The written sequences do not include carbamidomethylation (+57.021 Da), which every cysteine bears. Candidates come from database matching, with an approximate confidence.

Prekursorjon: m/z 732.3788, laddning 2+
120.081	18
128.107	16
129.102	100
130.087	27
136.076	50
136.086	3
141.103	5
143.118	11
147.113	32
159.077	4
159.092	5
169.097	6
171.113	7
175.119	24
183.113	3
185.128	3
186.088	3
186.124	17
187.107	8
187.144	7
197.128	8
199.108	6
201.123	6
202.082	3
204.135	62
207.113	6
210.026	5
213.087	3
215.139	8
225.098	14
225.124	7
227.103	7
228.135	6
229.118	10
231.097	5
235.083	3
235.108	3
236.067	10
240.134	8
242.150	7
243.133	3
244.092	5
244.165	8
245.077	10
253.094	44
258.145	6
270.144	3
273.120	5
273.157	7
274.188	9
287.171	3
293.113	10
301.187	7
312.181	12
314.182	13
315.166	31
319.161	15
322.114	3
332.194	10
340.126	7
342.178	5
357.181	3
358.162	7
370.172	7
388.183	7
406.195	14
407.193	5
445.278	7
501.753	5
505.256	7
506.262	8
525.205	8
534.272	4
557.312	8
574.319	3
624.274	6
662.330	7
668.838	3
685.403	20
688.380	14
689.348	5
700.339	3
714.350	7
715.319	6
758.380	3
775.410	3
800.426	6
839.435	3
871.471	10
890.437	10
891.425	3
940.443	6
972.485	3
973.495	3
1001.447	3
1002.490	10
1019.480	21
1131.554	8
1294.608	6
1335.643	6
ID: KGSNFQLN[+0.9840]ELQGK (confidence 0.99)
Modified residues: deamidation on N8 | Molecular formula: C63H102N18O22 | Theoretical neutral mass: 1462.7416 Da | Precursor error: +1.0 ppm | Matched intensity: 40% | Backbone bonds with an ion: 10 of 12 | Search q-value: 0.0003 | Observed mass: 1462.743 Da | Order not shown by the fragments: K1-G2, N4-F5
Identified fragments: y1-H2O+ 129.102 | y2+ 204.135 | y1+ 147.113 | y3-NH3+ 315.166 | y1-NH3+ 130.087 | b9+ 1019.480 | imm. F 120.081 | b2+ 186.124 | y3-H2O+ 314.182 | y3+ 332.194 | b8+ 890.437 | y2-NH3+ 187.107 | int LN[+0.9840]E 358.162 | b4-NH3+ 370.172 | y4+ 445.278 | b6+ 662.330 | b3+ 273.157 | b2-NH3+ 169.097 | y6+ 689.348 | b5+ 534.272 | b7+ 775.410 | b7-NH3+ 758.380 | y5+ 574.319

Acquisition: Digestion: trypsin. The instrument in this experiment was Q Exactive; ions were fragmented by HCD.